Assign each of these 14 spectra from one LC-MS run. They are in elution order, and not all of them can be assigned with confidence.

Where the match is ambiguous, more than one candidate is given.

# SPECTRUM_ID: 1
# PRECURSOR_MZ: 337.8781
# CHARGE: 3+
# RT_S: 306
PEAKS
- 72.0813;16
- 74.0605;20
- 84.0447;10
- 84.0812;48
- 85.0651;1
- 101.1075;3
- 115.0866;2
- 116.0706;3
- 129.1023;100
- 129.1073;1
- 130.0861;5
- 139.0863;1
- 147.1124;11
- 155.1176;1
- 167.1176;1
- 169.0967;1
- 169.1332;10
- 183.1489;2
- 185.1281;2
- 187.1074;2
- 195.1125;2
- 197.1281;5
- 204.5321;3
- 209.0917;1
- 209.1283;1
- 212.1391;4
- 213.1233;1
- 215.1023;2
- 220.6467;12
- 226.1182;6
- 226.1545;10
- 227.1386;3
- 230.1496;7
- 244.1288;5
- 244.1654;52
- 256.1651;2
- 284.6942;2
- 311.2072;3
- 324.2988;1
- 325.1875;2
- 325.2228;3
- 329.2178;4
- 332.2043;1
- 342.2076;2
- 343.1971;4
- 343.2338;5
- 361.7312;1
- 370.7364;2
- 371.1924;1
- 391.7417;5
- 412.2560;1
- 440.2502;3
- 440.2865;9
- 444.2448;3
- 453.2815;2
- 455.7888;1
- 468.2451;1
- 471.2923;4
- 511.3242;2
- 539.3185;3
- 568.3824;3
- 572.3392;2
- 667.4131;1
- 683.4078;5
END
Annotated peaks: 147.11 y1+, 74.06 y1++, 244.17 y2+, 343.23 y3+, 185.13 b2+, 129.10 y1-H2O+, 130.09 y1-NH3+, 226.15 y2-H2O+, 227.14 y2-NH3+, 325.22 y3-H2O+, 440.25 y4-NH3+, 167.12 b2-H2O+, 332.20 parent-NH3+++, 72.08 imm V, 84.04 imm E-H2O, 84.08 imm K-NH3, 101.11 imm K
ID: IAKLENVPK (prob. 0.25); something unlisted (prob. 0.75)

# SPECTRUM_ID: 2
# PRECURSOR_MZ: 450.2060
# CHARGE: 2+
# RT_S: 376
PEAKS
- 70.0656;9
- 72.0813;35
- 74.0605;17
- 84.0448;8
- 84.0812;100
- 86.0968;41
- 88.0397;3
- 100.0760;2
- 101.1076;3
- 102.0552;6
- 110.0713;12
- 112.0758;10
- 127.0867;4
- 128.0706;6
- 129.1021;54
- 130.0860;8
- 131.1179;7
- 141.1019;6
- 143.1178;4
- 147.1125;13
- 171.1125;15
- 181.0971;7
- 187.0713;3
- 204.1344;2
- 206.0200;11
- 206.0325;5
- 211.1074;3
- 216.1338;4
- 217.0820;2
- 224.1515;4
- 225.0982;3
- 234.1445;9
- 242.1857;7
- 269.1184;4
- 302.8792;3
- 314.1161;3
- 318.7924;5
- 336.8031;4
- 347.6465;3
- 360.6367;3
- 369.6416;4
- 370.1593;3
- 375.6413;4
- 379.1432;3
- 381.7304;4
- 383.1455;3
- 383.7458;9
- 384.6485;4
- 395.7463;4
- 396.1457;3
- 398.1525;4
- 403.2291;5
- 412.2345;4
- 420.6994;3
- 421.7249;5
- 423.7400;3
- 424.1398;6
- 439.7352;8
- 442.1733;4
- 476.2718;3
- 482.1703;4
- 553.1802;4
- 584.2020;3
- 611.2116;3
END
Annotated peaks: 147.11 y1+, 234.14 y2+, 476.27 y4+, 242.19 b2+, 424.14 b3+, 553.18 b4+, 129.10 y1-H2O+, 130.09 y1-NH3+, 216.13 y2-H2O+, 396.15 a3+, 84.04 imm E-H2O, 84.08 imm K-NH3, 86.10 imm L/I, 101.11 imm K, 102.06 imm E
ID: LKEEISK, carrying an iron(III) ion in place of three protons (+52.911 Da) at an undetermined site (prob. 0.65); something unlisted (prob. 0.35)

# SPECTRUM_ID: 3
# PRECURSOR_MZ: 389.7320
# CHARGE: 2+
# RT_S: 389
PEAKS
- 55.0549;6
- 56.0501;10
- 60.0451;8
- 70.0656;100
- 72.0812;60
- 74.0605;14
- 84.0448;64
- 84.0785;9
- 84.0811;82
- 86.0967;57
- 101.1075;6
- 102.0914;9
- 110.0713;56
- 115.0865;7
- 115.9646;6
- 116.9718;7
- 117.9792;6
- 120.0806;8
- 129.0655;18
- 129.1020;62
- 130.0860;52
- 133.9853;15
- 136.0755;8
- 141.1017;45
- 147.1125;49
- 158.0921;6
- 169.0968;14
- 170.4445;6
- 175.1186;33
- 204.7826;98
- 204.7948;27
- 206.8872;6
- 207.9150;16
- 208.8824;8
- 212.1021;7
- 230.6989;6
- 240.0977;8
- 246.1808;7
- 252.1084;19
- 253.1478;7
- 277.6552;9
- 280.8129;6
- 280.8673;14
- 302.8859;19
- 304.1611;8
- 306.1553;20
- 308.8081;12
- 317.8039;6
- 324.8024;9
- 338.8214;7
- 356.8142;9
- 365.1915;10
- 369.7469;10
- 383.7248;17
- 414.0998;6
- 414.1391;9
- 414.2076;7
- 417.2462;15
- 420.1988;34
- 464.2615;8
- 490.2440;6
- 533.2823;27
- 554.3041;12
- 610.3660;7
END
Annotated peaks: 147.11 y1+, 246.18 y2+, 610.37 y5+, 169.10 b2+, 306.16 b3+, 420.20 b4+, 533.28 b5+, 129.10 y1-H2O+, 130.09 y1-NH3+, 70.07 a1+, 141.10 a2+, 252.11 int HN, 365.19 int HNL, 464.26 int HNLV, 72.08 imm V, 84.08 imm K-NH3, 86.10 imm L/I, 101.11 imm K, 110.07 imm H
ID: (+26)-AAHNLVK (prob. 0.75); something unlisted (prob. 0.25)

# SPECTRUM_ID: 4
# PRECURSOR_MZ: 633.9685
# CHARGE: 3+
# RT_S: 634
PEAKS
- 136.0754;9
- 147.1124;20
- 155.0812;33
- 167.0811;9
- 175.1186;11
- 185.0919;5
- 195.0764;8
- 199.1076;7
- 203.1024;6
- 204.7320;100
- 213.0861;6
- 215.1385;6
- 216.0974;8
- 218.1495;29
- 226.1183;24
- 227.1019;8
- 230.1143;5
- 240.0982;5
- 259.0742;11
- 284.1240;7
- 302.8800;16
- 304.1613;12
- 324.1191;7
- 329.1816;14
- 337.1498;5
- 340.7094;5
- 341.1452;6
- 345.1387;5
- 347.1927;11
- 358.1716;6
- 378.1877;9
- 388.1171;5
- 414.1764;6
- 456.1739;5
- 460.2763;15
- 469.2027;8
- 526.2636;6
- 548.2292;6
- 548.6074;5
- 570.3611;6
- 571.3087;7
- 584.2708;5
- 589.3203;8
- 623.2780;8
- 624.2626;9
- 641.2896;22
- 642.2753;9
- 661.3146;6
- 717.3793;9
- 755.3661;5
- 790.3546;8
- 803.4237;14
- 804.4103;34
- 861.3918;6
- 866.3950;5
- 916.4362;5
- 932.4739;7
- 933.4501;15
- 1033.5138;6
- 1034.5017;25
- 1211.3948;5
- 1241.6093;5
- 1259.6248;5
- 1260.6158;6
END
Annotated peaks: 147.11 y1+, 218.15 y2+, 347.19 y3+, 460.28 y4+, 589.32 y5+, 717.38 y6+, 804.41 y7+, 933.45 y8+, 1034.50 y9+, 1259.62 y11+, 155.08 b2+, 284.12 b3+, 526.26 b5+, 641.29 b6+, 866.40 b8+, 329.18 y3-H2O+, 571.31 y5-H2O+, 916.44 y8-NH3+, 1241.61 y11-H2O+, 623.28 b6-H2O+, 624.26 b6-NH3+, 185.09 int DP-CO, 199.11 int PE-CO, 213.09 int DP, 216.10 int SQ, 226.12 int PQ, 227.10 int PE, 230.11 int QT, 341.15 int PEN, 345.14 int ESQ, 358.17 int NKD, 584.27 int PENKD
ID: GPENKDPQTESQQ(deam)LEAK (prob. 0.85); GPENKDPQTESQ(deam)QLEAK (prob. 0.15)
The fragments leave the site open.

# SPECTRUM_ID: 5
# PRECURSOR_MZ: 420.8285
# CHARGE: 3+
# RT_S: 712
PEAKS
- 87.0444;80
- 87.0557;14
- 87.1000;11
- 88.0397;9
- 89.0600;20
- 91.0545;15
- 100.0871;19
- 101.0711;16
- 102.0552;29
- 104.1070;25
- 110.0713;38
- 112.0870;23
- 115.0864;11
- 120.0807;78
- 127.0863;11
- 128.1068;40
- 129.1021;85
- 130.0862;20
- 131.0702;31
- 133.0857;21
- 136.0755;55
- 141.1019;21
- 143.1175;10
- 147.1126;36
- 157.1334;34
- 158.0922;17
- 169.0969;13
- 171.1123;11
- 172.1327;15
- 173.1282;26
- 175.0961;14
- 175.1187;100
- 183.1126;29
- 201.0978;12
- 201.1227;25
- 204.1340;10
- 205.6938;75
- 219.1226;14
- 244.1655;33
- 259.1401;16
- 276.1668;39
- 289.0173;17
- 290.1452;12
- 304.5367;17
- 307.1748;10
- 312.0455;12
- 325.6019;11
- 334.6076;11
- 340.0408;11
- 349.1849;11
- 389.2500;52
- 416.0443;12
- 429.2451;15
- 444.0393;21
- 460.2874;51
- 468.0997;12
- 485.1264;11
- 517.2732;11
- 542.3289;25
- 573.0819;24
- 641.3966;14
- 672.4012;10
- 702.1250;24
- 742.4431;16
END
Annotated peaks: 175.12 y1+, 276.17 y2+, 389.25 y3+, 460.29 y4+, 444.04 b3+, 573.08 b4+, 702.13 b5+, 158.09 y1-NH3+, 259.14 y2-NH3+, 542.33 y5-NH3+, 87.06 a1+, 416.04 a3+, 102.06 imm E, 112.09 imm R-NH3
ID: NM(ox)EEEVAITR, carrying an iron(III) ion in place of three protons (+52.911 Da) at an undetermined site (prob. 0.90)

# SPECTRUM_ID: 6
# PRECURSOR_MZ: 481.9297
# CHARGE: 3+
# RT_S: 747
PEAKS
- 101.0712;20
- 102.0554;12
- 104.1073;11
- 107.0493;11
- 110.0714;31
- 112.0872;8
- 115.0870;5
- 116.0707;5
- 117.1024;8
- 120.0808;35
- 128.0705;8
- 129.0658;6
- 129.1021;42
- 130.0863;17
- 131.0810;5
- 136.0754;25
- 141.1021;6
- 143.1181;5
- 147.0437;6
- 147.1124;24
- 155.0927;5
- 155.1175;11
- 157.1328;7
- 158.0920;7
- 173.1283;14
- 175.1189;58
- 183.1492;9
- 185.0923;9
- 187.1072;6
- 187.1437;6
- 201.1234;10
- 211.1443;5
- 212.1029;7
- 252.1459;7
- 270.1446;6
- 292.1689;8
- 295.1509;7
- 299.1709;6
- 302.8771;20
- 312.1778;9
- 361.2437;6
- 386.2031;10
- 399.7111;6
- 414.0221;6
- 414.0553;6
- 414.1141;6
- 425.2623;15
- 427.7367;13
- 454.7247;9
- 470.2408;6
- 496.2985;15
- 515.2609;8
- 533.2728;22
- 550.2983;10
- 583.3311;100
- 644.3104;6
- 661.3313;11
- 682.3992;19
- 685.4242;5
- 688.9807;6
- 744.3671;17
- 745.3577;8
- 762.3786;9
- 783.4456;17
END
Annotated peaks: 175.12 y1+, 312.18 y2+, 425.26 y3+, 496.30 y4+, 583.33 y5+, 292.17 y5++, 682.40 y6+, 783.45 y7+, 155.12 b1+, 299.17 b3+, 386.20 b4+, 533.27 b5+, 661.33 b6+, 762.38 b7+, 158.09 y1-NH3+, 295.15 y2-NH3+, 185.09 b4-NH3++, 515.26 b5-H2O+, 744.37 b7-H2O+, 745.36 b7-NH3+, 173.13 int TV-CO, 187.11 int VS, 201.12 int TV, 101.07 imm Q, 110.07 imm H, 112.09 imm R-NH3, 120.08 imm F
ID: (+26)-KGSSFQTVSALHR (prob. 0.75); something unlisted (prob. 0.25)

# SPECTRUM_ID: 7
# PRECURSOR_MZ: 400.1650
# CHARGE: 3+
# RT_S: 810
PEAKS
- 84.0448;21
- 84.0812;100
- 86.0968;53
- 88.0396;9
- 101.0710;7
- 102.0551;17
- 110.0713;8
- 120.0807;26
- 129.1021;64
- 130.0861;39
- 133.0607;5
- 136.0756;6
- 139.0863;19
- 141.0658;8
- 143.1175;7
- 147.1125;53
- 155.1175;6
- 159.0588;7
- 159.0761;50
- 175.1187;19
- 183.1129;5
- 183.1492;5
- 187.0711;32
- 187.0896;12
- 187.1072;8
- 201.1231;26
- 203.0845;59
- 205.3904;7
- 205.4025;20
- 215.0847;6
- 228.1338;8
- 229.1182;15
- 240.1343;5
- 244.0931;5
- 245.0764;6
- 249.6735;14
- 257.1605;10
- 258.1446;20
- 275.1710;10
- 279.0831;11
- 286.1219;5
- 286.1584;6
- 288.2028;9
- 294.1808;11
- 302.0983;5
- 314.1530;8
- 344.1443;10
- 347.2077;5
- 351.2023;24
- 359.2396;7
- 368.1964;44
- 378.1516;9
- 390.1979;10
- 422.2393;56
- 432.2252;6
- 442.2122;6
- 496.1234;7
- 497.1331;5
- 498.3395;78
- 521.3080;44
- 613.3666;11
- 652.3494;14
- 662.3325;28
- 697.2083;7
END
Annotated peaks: 147.11 y1+, 275.17 y2+, 390.20 y3+, 229.12 b2+, 496.12 b4+, 129.10 y1-H2O+, 130.09 y1-NH3+, 257.16 y2-H2O+, 258.14 y2-NH3+, 187.09 y3-NH3++, 201.12 a2+, 84.04 imm E-H2O, 84.08 imm K-NH3, 86.10 imm L/I, 88.04 imm D, 101.07 imm Q, 102.06 imm E
ID: VEDVEALDQK + an iron(III) ion in place of three protons (+52.911 Da) (site open) (prob. 0.90)

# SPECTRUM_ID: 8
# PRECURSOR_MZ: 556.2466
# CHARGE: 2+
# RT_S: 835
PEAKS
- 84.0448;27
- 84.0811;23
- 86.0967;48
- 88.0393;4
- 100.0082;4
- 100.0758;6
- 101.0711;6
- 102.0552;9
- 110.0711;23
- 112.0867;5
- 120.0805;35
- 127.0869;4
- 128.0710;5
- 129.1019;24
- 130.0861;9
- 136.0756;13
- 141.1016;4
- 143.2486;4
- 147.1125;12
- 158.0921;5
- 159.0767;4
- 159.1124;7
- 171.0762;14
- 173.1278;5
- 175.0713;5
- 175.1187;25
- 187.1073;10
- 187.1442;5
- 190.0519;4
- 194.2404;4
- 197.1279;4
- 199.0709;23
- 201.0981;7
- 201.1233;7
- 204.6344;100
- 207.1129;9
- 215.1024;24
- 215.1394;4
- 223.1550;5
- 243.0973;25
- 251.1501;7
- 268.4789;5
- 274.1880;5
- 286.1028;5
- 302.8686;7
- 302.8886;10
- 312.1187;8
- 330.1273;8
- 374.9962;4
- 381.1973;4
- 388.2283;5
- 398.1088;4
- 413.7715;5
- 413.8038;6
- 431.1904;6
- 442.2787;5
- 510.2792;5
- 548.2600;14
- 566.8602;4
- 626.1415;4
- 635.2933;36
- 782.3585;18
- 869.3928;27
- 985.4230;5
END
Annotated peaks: 175.12 y1+, 274.19 y2+, 388.23 y3+, 548.26 y4+, 635.29 y5+, 782.36 y6+, 869.39 y7+, 128.07 b1+, 243.10 b2+, 330.13 b3+, 158.09 y1-NH3+, 312.12 b3-H2O+, 100.08 a1+, 215.10 a2+, 88.04 imm D, 112.09 imm R-NH3, 120.08 imm F
ID: (+26)-TDSFSC(cam)NVR (prob. 0.80); something unlisted (prob. 0.20)

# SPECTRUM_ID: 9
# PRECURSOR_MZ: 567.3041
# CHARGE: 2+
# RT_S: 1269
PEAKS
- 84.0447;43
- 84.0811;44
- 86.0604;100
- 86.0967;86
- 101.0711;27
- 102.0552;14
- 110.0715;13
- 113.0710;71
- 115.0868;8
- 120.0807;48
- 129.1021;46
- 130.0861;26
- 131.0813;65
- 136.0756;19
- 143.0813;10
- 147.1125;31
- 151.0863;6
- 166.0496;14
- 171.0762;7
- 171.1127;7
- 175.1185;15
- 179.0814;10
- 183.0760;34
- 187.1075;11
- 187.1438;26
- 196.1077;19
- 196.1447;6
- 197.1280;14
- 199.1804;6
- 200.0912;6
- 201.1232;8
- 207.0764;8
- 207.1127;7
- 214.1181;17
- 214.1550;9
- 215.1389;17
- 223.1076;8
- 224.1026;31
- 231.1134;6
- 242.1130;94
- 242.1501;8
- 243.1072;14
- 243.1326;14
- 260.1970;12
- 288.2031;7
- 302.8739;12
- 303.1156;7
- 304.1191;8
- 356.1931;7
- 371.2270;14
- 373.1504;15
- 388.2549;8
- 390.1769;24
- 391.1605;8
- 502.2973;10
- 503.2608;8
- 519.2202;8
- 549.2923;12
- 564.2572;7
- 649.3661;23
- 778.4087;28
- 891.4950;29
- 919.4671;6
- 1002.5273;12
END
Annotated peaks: 147.11 y1+, 260.20 y2+, 388.25 y3+, 502.30 y4+, 649.37 y5+, 778.41 y6+, 891.50 y7+, 243.11 b2+, 356.19 b3+, 129.10 y1-H2O+, 130.09 y1-NH3+, 371.23 y3-NH3+, 1002.53 y8-NH3+, 373.15 int EFN-H2O, 390.18 int FNQ, 391.16 int EFN, 503.26 int FNQI, 519.22 int EFNQ, 84.04 imm E-H2O, 84.08 imm K-NH3, 86.10 imm L/I, 101.07 imm Q, 102.06 imm E, 120.08 imm F
ID: (carb)-AQLEFNQIK (prob. 0.90)

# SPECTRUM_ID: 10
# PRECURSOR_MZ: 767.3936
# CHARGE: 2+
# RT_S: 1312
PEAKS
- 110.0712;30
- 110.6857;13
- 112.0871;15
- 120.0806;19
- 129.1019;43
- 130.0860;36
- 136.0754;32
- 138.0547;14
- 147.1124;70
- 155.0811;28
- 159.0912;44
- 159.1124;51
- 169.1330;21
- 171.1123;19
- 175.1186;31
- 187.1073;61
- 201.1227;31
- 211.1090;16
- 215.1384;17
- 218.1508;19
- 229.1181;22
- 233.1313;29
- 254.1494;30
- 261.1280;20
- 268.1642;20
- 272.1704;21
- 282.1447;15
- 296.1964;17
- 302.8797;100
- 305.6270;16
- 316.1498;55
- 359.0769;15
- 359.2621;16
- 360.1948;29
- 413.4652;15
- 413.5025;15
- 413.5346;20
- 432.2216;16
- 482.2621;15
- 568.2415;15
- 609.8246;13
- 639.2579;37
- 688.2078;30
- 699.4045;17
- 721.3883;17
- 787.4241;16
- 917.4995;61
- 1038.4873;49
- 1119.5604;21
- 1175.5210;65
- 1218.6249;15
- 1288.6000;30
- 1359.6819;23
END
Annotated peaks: 147.11 y1+, 359.26 y3+, 721.39 y7+, 917.50 y9+, 1119.56 y11+, 1218.62 y12+, 609.82 y12++, 187.11 b2+, 316.15 b3+, 1175.52 b12+, 1288.60 b13+, 129.10 y1-H2O+, 130.09 y1-NH3+, 159.11 a2+, 268.16 int VPA
ID: SVEVSDPVPAGDLVK plus a sodium ion in place of a proton (+21.982 Da), site not determined (prob. 0.90)

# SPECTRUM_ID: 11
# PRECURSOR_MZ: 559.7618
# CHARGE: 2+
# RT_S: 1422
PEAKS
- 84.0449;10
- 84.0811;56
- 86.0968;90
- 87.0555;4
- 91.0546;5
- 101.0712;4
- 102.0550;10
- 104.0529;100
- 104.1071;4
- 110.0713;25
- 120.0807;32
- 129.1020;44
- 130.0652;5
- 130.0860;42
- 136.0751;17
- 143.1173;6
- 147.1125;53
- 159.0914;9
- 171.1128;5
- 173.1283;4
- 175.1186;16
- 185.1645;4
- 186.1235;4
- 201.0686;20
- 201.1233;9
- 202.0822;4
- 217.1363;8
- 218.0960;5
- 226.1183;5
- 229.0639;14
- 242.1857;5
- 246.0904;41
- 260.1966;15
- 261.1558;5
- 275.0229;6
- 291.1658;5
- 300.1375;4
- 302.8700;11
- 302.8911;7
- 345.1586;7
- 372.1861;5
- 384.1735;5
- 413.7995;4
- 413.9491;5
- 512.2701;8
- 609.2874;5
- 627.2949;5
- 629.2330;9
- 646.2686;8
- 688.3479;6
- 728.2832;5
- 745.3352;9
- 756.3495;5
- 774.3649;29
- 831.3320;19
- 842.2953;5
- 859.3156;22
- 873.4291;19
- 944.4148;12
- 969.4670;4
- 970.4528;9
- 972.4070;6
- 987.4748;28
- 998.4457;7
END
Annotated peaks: 147.11 y1+, 260.20 y2+, 512.27 y4+, 627.29 y5+, 774.36 y6+, 873.43 y7+, 987.47 y8+, 246.09 b2+, 345.16 b3+, 972.41 b8+, 129.10 y1-H2O+, 130.09 y1-NH3+, 242.19 y2-H2O+, 609.29 y5-H2O+, 756.35 y6-H2O+, 969.47 y8-H2O+, 970.45 y8-NH3+, 229.06 b2-NH3+, 842.30 b7-NH3+, 218.10 a2+, 944.41 a8+, 84.08 imm K-NH3, 86.10 imm L/I, 87.06 imm N, 104.05 imm M, 120.08 imm F
ID: MNVFDTELK + a sodium ion in place of a proton (+21.982 Da) (site open) (prob. 0.90)

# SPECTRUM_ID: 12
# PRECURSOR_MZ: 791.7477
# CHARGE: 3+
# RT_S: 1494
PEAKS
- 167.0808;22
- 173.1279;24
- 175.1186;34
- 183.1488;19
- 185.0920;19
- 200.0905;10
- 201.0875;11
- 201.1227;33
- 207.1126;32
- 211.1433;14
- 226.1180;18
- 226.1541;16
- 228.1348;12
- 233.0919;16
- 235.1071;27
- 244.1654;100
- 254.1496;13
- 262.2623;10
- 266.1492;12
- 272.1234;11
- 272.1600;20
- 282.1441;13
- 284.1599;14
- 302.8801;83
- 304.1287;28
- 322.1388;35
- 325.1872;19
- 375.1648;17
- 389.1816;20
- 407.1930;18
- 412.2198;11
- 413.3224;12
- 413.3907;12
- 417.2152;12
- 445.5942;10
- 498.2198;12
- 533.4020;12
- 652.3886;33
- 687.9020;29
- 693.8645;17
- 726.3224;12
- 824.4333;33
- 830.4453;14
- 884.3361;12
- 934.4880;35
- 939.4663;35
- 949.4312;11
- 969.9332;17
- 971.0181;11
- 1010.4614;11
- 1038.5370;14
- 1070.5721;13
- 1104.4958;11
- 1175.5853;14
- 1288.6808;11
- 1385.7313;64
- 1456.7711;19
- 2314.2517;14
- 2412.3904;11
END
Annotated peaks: 175.12 y1+, 652.39 y6+, 824.43 y8+, 939.47 y9+, 1038.54 y10+, 1175.59 y11+, 1288.68 y12+, 1385.73 y13+, 1456.77 y14+, 934.49 y18++, 235.11 b2+, 322.14 b3+, 304.13 b3-H2O+, 417.22 b4-H2O+, 207.11 a2+, 228.13 int GGI, 254.15 int SLA-H2O, 266.15 int PSV-H2O, 272.12 int VN(deam)G, 272.16 int SLA, 284.16 int PSV, 412.22 int PSVQ
ID: AYSLAPSVQAPLHVN(deam)GDGGIHIR (prob. 0.99)

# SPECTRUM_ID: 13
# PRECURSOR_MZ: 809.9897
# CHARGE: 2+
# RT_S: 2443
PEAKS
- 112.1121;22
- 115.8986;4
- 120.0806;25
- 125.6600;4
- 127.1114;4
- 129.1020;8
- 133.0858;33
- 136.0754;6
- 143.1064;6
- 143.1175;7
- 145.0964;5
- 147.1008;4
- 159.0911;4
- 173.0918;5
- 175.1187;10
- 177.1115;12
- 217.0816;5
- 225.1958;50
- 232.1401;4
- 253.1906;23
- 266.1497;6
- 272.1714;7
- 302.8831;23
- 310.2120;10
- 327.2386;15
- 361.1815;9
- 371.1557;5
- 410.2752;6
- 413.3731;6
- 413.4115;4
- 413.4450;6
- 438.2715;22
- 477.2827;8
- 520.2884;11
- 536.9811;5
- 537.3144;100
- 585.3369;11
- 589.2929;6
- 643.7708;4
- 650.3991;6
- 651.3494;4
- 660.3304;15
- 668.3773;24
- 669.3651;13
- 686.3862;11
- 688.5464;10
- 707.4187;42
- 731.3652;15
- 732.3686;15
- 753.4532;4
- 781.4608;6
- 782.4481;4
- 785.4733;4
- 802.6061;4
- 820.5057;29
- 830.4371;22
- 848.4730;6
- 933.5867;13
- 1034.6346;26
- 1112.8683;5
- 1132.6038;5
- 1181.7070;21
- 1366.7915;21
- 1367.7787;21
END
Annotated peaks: 175.12 y1+, 272.17 y2+, 537.31 y5+, 650.40 y6+, 707.42 y7+, 820.51 y8+, 933.59 y9+, 1034.63 y10+, 1181.71 y11+, 1366.79 y13+, 253.19 b2+, 310.21 b3+, 438.27 b4+, 585.34 b5+, 686.39 b6+, 520.29 y5-NH3+, 668.38 b6-H2O+, 669.37 b6-NH3+, 781.46 b7-H2O+, 782.45 b7-NH3+, 112.11 a1+, 225.20 a2+, 410.28 a4+, 266.15 int PPA, 120.08 imm F
ID: (+26)-LLGQFTLIGIPPAPR (prob. 0.80); something unlisted (prob. 0.20)

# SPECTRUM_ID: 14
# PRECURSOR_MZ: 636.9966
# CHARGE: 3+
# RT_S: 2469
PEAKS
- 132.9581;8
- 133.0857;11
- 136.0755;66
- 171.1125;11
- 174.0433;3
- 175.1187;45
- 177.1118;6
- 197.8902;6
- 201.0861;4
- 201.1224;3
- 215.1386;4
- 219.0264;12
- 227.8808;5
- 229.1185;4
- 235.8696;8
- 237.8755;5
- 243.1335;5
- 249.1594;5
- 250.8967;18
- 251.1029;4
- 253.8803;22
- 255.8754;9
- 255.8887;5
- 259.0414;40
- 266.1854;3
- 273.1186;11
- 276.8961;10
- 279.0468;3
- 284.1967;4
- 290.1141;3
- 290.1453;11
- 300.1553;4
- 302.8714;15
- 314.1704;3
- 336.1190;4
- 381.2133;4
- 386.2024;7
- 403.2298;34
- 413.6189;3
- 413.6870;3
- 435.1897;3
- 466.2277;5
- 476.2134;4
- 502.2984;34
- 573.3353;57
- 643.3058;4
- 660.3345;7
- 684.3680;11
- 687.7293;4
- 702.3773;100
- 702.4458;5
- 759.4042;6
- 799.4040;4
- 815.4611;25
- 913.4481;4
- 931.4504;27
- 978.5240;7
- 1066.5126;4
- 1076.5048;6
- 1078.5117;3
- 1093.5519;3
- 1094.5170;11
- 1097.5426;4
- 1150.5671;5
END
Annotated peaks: 175.12 y1+, 290.15 y2+, 403.23 y3+, 502.30 y4+, 573.34 y5+, 702.38 y6+, 815.46 y7+, 978.52 y8+, 1093.55 y9+, 1150.57 y10+, 284.20 b2+, 660.33 b5+, 759.40 b6+, 931.45 b8+, 466.23 b8++, 1094.52 b9+, 273.12 y2-NH3+, 386.20 y3-NH3+, 684.37 y6-H2O+, 266.19 b2-H2O+, 381.21 b3-H2O+, 643.31 b5-NH3+, 799.40 b7-NH3+, 913.45 b8-H2O+, 1076.50 b9-H2O+, 1066.51 a9+, 171.11 int AV, 201.09 int EA, 201.12 int LD-CO, 215.14 int IE-CO, 229.12 int LD, 243.13 int IE, 300.16 int EAV, 314.17 int IEA, 336.12 int GDY, 435.19 int VGDY, 476.21 int DFNV, 136.08 imm Y
ID: (ac)-LKDFNVGDYIEAVLDR (prob. 0.85); something unlisted (prob. 0.15)

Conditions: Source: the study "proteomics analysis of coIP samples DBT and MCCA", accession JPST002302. Sample from Mus musculus. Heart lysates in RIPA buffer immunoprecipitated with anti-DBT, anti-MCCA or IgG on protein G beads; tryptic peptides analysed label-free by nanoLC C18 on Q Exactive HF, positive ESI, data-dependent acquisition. Experimental condition: genotype: wild type; treatment: IgG control pull-down. The peptides result from digestion with trypsin. Fragmentation was done with HCD.